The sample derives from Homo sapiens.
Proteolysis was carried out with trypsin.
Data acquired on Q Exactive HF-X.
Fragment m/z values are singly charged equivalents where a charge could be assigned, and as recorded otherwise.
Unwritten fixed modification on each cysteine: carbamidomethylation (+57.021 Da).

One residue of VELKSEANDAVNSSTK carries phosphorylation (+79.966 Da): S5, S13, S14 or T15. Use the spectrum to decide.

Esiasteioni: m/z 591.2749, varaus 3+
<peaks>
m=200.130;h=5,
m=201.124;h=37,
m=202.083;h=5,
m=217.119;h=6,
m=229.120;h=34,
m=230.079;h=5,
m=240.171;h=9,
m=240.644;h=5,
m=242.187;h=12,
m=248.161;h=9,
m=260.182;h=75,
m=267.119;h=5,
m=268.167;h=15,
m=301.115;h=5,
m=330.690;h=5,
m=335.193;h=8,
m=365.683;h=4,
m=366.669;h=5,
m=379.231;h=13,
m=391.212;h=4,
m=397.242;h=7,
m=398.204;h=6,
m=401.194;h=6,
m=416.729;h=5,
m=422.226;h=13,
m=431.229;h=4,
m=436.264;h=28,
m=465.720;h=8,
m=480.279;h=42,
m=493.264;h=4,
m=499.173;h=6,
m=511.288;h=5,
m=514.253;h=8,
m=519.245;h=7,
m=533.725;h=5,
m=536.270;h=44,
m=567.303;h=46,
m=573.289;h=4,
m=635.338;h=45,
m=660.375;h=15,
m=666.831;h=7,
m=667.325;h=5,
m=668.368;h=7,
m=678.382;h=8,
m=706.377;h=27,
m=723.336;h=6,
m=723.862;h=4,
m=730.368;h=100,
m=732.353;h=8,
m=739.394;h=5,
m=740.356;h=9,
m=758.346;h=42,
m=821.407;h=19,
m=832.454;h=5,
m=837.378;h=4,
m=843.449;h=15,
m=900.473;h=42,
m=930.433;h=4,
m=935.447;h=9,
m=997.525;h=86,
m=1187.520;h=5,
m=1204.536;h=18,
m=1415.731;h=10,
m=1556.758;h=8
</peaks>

On the basis of y(5) at 536.270, y(6) at 635.338 and y(7) at 706.377, the site that fits is S5, not S13. y(5) at 536.270, y(6) at 635.338 and y(7) at 706.377 can be explained by S5 but not by S14. A fit to y(5) at 536.270, y(6) at 635.338 and y(7) at 706.377 is obtained with S5 and not with T15. The site turns out to be S5: VELKS[+79.9663]EANDAVNSSTK.

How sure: secure, 99%
Marked peaks:
a(2)	201.124
b(2)	229.120
y(2)	248.161
int. AND	301.115
y(3)	335.193
y(4)	422.226
y(5)-17	519.245
b(9)(2+)	533.725
y(5)	536.270
y(6)	635.338
y(13)-98(2+)	666.831
b(6)-98	668.368
y(7)	706.377
b(7)-98	739.394
y(8)	821.407
b(7)	837.378
y(9)	935.447